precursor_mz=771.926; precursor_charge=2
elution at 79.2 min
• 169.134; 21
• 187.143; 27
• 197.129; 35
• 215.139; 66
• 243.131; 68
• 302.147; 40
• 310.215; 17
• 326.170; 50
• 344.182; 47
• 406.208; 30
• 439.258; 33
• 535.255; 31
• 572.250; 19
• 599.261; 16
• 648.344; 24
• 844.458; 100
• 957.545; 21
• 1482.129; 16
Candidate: IETLELPVIEC(+57.02)VK
P(correct): 99%
Close rivals: none found
Matched intensity: 82%
Cleavages seen: 7 of 12
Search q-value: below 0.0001
Species: Streptococcus pneumoniae
Measured neutral mass: 1541.837 Da
Order not shown by the fragments: I1-E2, L4-E5, P7-V8, C11-K13
Assigned peaks: 169.134 int. PV-CO, 197.129 int. PV, 215.139 a2, 243.131 b2, 310.215 int. LPV, 326.170 b3-H2O, 344.182 b3, 406.208 y3, 439.258 b4-H2O, 535.255 y4, 648.344 y5, 844.458 y7, 957.545 y8

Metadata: The study covers Streptococcus pneumoniae TIGR4 and Streptococcus pneumoniae D39. Peptides were generated by digestion with trypsin. Note that the instrument was Q Exactive HF.